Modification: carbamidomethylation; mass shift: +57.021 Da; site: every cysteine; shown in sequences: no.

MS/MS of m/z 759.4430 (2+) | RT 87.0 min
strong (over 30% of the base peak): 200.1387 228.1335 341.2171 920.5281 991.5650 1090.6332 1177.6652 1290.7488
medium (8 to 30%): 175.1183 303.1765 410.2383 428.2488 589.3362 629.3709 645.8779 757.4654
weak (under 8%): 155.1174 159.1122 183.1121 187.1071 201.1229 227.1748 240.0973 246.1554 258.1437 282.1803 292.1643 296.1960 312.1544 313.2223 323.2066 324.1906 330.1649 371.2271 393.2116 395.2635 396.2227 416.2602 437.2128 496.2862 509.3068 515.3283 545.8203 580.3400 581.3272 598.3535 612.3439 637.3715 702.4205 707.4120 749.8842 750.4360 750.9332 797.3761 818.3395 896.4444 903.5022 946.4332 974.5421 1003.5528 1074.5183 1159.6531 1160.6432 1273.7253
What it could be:
* NLLSVAYKNVIGAR - very strong, 99%
Elemental formula: C68H116N20O19
Error: -0.7 ppm
From protein: 14-3-3 protein epsilon (YWHAE, P62258)
Position in protein: 43-56
Order not fixed by the main ion series: none
Annotation:
* 1177.6652 = y11+
* 991.5650 = y9+
* 200.1387 = a2+
* 228.1335 = b2+
* 920.5281 = y8+
* 1290.7488 = y12+
* 1090.6332 = y10+
* 341.2171 = b3+
* 645.8779 = y12++
* 757.4654 = y7+
* 629.3709 = y6+
* 410.2383 = b4-H2O+
* 589.3362 = y11++
* 175.1183 = y1+
* 428.2488 = b4+
* 303.1765 = y3+
* 183.1121 = LS-H2O internal
* 509.3068 = b5-H2O+
* 750.9332 = precursor-NH3++
* 416.2602 = y4+
* 201.1229 = LS internal
* 545.8203 = y10++
* 496.2862 = y9++
* 702.4205 = y13++
* 1160.6432 = y11-NH3+
* 324.1906 = b3-NH3+
* 515.3283 = y5+
* 313.2223 = a3+
* 323.2066 = b3-H2O+
* 598.3535 = b6+
* 1159.6531 = y11-H2O+
* 974.5421 = y9-NH3+
* 159.1122 = SV-CO internal
* 258.1437 = SVA internal
* 581.3272 = b6-NH3+
* 371.2271 = LSVA internal
* 1003.5528 = b9+
* 580.3400 = b6-H2O+
* 750.4360 = precursor-H2O++
* 246.1554 = y2+
* 187.1071 = SV internal
* 292.1643 = YK internal
* 1273.7253 = y12-NH3+
* 903.5022 = y8-NH3+
* 227.1748 = LL internal
* 612.3439 = y6-NH3+

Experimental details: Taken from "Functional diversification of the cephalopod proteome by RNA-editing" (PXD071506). The study covers Homo sapiens and Doryteuthis pealeii. Protease for the digest: trypsin. Tandem mass spectra were obtained on Orbitrap Exploris 480 by means of HCD fragmentation.